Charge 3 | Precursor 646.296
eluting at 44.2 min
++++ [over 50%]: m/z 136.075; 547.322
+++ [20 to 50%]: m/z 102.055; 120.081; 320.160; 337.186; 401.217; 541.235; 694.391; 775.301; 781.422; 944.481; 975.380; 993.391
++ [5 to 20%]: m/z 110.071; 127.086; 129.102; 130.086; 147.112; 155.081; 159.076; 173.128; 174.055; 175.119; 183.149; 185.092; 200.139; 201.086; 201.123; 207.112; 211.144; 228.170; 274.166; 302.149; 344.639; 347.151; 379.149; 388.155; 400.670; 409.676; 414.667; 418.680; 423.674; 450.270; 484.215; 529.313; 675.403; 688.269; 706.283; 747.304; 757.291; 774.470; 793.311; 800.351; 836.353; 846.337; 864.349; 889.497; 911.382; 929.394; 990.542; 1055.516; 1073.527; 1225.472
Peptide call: ETDRGM[Oxidation]SAEYSFPIW[Trp->Kynurenin]K
Reliability: fairly confident, 90%
Elemental formula: C85H125N21O29S
Share of listed intensity explained: 80%
Cleavages seen: 10 of 15
Protein: Sorting and assembly machinery component 50 homolog (SAMM50, Q9Y512)
Organism: Homo sapiens
Order taken from the database: E1-M6
Matched peaks:
  102.06 a1
  120.08 Imm-F
  129.10 y1-H2O
  130.09 y1-NH3
  136.08 Imm-Y
  147.11 y1
  159.08 internal SA
  183.15 internal PI-CO
  201.09 internal AE
  211.14 internal PI
  274.17 y4 2+
  320.16 y2-NH3
  337.19 y2
  344.64 b6-H2O 2+
  388.16 b7-H2O 2+
  401.22 internal PIW[Trp->Kynurenin]
  423.67 b8-H2O 2+
  450.27 y3
  484.22 b4-H2O
  529.31 y4-H2O
  541.24 b5-H2O
  547.32 y4
  688.27 b6-H2O
  694.39 y5
  706.28 b6
  775.30 b7-H2O
  781.42 y6
  793.31 b7
  800.35 b8-CH4SO
  836.35 a8
  846.34 b8-H2O
  864.35 b8
  929.39 b9-CH4SO
  944.48 y7
  975.38 b9-H2O
  993.39 b9
  1055.52 y8-H2O
  1073.53 y8
  1225.47 b11-H2O

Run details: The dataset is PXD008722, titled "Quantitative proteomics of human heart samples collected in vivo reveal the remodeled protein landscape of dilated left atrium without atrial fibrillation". The sample was obtained from Homo sapiens. Recorded for this sample: material: right atrium biopsy; clinical group: mitral valve regurgitation; fraction: 11. The enzyme used for digestion was trypsin. Instrument used: Q Exactive. Fragmentation used: HCD.